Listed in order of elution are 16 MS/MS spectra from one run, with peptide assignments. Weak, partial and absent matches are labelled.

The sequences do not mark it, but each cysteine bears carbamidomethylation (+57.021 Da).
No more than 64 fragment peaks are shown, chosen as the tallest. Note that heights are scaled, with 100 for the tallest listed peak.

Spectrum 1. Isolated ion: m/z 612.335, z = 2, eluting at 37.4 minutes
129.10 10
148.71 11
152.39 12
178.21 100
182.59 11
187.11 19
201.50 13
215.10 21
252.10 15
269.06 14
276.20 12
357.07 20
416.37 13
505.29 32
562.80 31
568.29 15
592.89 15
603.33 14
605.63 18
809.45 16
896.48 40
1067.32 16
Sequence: VDLSEKYK[GG]K 0.50; or VDLSEK[GG]YKK 0.35; or VDLSEKYKK[GG] 0.10
Taxon: Homo sapiens
Fragment matches, assuming the first: 129.10 y1-H2O, 187.11 a2, 215.10 b2, 505.29 y7²⁺, 562.80 y8²⁺, 603.33 p-H2O²⁺, 809.45 y5, 896.48 y6

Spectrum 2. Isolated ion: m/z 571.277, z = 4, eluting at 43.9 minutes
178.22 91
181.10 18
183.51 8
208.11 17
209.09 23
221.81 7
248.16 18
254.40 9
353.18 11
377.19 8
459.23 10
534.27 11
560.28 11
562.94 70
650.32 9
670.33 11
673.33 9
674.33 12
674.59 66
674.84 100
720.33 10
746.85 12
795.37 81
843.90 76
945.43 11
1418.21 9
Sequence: QPPATTPPFK[GG]THCQEAETK 0.60; or none of these 0.40
Fragment matches: 208.11 b2-H2O, 209.09 b2-NH3, 248.16 y2, 562.94 y13³⁺, 746.85 y11²⁺, 795.37 y12²⁺, 843.90 y13²⁺

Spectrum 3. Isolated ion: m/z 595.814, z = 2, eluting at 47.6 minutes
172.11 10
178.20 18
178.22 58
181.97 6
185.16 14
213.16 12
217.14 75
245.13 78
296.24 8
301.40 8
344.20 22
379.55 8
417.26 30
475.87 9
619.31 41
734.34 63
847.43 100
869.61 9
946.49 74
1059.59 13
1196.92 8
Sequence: MLVLDSDK[GG]R 0.99
Elemental formula: C49H87N15O17S
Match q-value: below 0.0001
Taxon: Homo sapiens
Residues whose order the peaks leave open: S6-D7, K8-R9
Fragment matches: 185.16 internal LV-CO, 213.16 internal LV, 217.14 a2, 245.13 b2, 344.20 b3, 417.26 y2, 619.31 y4, 734.34 y5, 847.43 y6, 946.49 y7, 1059.59 y8

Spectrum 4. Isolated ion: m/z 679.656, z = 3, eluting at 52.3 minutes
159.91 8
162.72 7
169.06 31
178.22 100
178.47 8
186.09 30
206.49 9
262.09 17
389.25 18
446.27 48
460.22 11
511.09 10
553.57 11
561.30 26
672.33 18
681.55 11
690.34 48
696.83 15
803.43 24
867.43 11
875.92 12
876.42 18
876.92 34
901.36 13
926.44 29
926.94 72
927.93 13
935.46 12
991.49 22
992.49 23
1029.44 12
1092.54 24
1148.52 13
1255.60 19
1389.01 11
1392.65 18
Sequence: GQTCVVHYTGMLEDGK[GG]K 0.95
Elemental formula: C85H137N25O29S2
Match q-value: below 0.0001
Taxon: Homo sapiens
Residues whose order the peaks leave open: G1-Q2, C4-V6, G10-M11, K16-K17
Fragment matches: 169.06 b2-NH3, 186.09 b2, 262.09 internal TC, 389.25 y2, 446.27 y3, 460.22 internal TCVV, 561.30 y4, 672.33 y5-H2O, 690.34 y5, 696.83 y11²⁺, 803.43 y6, 875.92 y14²⁺, 876.42 y14²⁺ 13C, 876.92 y14²⁺ 13C2, 926.44 y15²⁺, 991.49 y8, 992.49 y8 13C, 1029.44 b9-NH3, 1092.54 y9, 1255.60 y10, 1392.65 y11

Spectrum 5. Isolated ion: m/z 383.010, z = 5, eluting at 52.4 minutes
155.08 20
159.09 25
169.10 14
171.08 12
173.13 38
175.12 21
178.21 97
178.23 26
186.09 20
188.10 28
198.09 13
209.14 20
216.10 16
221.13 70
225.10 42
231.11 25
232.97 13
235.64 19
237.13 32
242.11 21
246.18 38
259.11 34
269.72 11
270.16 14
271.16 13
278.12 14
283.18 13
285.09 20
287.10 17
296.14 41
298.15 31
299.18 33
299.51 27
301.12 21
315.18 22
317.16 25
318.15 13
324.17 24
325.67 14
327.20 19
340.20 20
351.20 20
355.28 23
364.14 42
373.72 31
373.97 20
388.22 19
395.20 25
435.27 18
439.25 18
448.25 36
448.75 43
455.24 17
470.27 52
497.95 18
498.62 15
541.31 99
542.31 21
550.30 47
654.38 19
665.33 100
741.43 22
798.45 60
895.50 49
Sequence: NTFPKWK[GG]PGSLASHVK 0.55; or NTFPK[GG]WKPGSLASHVK 0.35
Taxon: Homo sapiens
Fragment matches, assuming the first: 159.09 imm W, 188.10 a2, 198.09 b2-H2O, 216.10 b2, 235.64 y4²⁺, 242.11 internal PGS, 246.18 y2, 271.16 y5²⁺, 278.12 internal ASH-H2O, 296.14 internal ASH, 324.17 internal SHV, 395.20 internal ASHV, 439.25 y9-H2O²⁺, 448.25 y9²⁺, 470.27 y4, 541.31 y5, 741.43 y7, 798.45 y8, 895.50 y9

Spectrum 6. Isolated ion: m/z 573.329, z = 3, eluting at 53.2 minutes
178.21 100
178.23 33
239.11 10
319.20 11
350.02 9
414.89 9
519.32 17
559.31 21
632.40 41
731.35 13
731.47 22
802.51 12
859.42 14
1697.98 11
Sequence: EK[GG]EKVSTAVLSITAK 0.45; or EKEK[GG]VSTAVLSITAK 0.45
Taxon: Homo sapiens
Fragment matches, assuming the first: 319.20 y3, 519.32 y5, 632.40 y6, 731.47 y7, 802.51 y8

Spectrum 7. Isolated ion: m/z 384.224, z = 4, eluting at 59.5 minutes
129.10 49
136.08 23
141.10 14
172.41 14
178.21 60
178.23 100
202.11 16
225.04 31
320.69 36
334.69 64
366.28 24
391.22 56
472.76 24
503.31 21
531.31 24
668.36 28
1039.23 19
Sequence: RLNFHLYMALKK 0.90
Elemental formula: C72H116N20O15S
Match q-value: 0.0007
Taxon: Homo sapiens
Residues whose order the peaks leave open: R1-F4, M8-K12
Fragment matches: 129.10 y1-H2O, 136.08 imm Y, 334.69 b5²⁺, 391.22 b6²⁺, 472.76 b7²⁺, 503.31 a4, 531.31 b4, 668.36 b5

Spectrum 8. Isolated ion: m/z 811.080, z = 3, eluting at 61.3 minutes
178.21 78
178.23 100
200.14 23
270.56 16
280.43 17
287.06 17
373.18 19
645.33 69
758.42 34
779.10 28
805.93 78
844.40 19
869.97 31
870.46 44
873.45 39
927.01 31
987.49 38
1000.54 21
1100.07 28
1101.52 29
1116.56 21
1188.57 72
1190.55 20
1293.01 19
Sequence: AKPDFK[GG]ELTVSNNDINEAGVR 0.85; or none of these 0.15
Elemental formula: C103H167N31O37
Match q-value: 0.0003
Taxon: Homo sapiens
Residues whose order the peaks leave open: A1-K2, P3-V10, N16-R21
Fragment matches: 200.14 b2, 645.33 y6, 758.42 y7, 873.45 y8, 987.49 y9, 1101.52 y10, 1116.56 y19²⁺, 1188.57 y11

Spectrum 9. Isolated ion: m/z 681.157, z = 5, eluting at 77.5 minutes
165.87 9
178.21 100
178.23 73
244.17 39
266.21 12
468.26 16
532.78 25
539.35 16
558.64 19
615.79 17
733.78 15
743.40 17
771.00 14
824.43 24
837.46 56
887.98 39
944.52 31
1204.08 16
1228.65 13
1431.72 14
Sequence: GNPK[GG]QVQEYQDLLTPVLHHTTEGYPVVPK 0.60; or none of these 0.40
Fragment matches: 244.17 y2, 539.35 y5, 558.64 y15³⁺, 837.46 y15²⁺, 887.98 y16²⁺, 944.52 y17²⁺

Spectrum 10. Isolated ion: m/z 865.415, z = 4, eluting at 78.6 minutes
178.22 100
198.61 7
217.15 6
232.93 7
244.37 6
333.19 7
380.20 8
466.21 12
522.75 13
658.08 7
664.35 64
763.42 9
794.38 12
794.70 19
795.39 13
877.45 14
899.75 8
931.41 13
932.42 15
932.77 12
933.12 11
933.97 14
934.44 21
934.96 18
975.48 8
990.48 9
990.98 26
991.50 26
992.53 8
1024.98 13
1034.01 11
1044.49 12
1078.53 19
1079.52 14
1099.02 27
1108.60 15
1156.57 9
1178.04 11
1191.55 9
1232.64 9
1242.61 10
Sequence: HK[GG]GEMAYIVVQNHMNLSENASNNVPFSWK 0.90
Elemental formula: C151H228N44O46S2
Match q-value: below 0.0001
Taxon: Homo sapiens
Residues whose order the peaks leave open: H1-K2, G3-Y7, V9-L16, E18-A20, P25-S27, W28-K29
Fragment matches: 333.19 y2, 380.20 b2, 466.21 b7²⁺, 522.75 b8²⁺, 664.35 y5, 763.42 y6, 794.38 b20³⁺, 931.41 b7, 932.42 b7 13C, 990.48 b16²⁺, 991.50 y8, 1024.98 b17-H2O²⁺, 1034.01 b17²⁺, 1044.49 b8, 1078.53 y9

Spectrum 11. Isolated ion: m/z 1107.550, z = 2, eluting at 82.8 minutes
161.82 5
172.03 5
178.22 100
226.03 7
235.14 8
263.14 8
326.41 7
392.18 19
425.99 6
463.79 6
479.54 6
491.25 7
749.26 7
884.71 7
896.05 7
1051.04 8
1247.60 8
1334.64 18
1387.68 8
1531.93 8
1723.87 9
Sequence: YVEVFK[GG]SNNVEMDWVLK 0.90
Elemental formula: C101H152N24O30S
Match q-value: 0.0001
Taxon: Homo sapiens
Residues whose order the peaks leave open: Y1-V2, F5-K6, N8-K17
Fragment matches: 235.14 a2, 263.14 b2, 392.18 b3, 491.25 b4, 1247.60 y10, 1334.64 y11, 1723.87 y13

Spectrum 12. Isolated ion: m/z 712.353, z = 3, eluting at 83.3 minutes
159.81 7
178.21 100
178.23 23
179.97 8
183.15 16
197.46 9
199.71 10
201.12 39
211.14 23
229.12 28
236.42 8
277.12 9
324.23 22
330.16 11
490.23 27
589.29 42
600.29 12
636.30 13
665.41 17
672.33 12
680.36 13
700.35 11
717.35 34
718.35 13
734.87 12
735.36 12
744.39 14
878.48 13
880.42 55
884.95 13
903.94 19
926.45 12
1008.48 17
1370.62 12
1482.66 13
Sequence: DLTPLILSNCQYQVEEGR 0.90
Elemental formula: C91H147N25O32S
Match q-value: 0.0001
Taxon: Homo sapiens
Residues whose order the peaks leave open: D1-L2, P4-I6, L7-C10, E15-R18
Fragment matches: 201.12 a2, 229.12 b2, 324.23 internal PLI, 330.16 b3, 490.23 y4, 589.29 y5, 717.35 y6, 880.42 y7, 1008.48 y8, 1482.66 y12

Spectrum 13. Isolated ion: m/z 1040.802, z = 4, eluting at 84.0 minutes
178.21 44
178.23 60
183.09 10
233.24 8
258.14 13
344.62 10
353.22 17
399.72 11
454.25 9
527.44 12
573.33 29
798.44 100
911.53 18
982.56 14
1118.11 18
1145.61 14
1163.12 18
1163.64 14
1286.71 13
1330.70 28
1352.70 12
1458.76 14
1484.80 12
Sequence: GVTIPYRPK[GG]PSSSPVIFAGGQAYTIQGQYAIPQPDLTK 0.90
Elemental formula: C190H295N49O56
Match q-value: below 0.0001
Residues whose order the peaks leave open: G1-T3, I4-S13, P14-A22, Y23-I25, G27-Q28, P32-Q33, P34-K38
Fragment matches: 258.14 b3, 353.22 b4-H2O, 399.72 y7²⁺, 573.33 y5, 798.44 y7, 911.53 y8, 982.56 y9, 1145.61 y10, 1163.12 b22²⁺, 1330.70 y12, 1458.76 y13, 1484.80 b13

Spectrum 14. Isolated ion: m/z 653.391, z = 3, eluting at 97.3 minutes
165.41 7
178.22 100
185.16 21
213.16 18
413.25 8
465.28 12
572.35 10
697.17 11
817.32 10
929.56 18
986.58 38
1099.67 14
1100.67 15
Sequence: VLFTVGK[GG]LGPFLLNAVR 0.90
Elemental formula: C93H152N24O22
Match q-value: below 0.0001
Taxon: Homo sapiens
Residues whose order the peaks leave open: V1-L2, F3-K7, P10-L12, L13-R17
Fragment matches: 185.16 a2, 213.16 b2, 413.25 internal GK[GG]L, 465.28 y8²⁺, 572.35 y5, 929.56 y8, 986.58 y9, 1099.67 y10, 1100.67 y10 13C

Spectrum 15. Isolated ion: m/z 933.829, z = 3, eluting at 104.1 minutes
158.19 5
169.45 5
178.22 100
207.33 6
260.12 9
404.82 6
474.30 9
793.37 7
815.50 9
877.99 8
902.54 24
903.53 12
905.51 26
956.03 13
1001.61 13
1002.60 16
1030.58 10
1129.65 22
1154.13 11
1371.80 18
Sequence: TGTAYTFFTPNNIK[GG]QVSDLISVLR 0.90
Elemental formula: C126H199N33O39
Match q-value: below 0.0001
Taxon: Homo sapiens
Residues whose order the peaks leave open: T1-T3, A4-F8, P10-I13, D18-I20, S21-R24
Fragment matches: 260.12 b3, 474.30 y4, 815.50 y7, 902.54 y8, 905.51 y15²⁺, 956.03 y16²⁺, 1001.61 y9, 1002.60 y9 13C, 1129.65 y10, 1371.80 y11

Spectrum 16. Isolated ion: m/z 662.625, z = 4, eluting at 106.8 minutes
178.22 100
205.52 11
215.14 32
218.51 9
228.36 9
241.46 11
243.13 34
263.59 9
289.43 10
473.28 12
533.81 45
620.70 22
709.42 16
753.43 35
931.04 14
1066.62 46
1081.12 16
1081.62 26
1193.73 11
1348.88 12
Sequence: LEFPPGFPVK[GG]IEIPLFHVLNAR 0.90
Elemental formula: C128H195N31O30
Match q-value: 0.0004
Taxon: Homo sapiens
Residues whose order the peaks leave open: L1-E2, P5-F7, P8-I13, P14-F16, H17-V18, L19-R22
Fragment matches: 215.14 a2, 243.13 b2, 473.28 y4, 533.81 y9²⁺, 620.70 y15³⁺, 709.42 y6, 753.43 y19³⁺, 1066.62 y9, 1081.12 y18²⁺, 1081.62 y18²⁺ 13C

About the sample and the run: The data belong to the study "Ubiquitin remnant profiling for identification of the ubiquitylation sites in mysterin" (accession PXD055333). Derived from Homo sapiens. The study maps ubiquitylation sites in the ubiquitin ligase mysterin by ubiquitin remnant (K-ε-GG) profiling. HEK293T cells transiently expressed FLAG-tagged wild-type mysterin or its RING finger, RZ finger, ATPase, or combined mutants, or an empty mock control, each in duplicate. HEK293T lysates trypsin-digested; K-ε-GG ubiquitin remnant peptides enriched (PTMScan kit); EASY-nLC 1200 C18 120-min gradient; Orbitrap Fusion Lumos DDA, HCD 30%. Conditions of this sample: strain: HEK293T; material: cells; genotype: mysterin RZ finger mutant (H4509A) overexpression; extract: K-ε-GG ubiquitin remnant peptide enrichment. Proteins were subjected to digestion with trypsin. Instrument and fragmentation method: Orbitrap Fusion Lumos, HCD.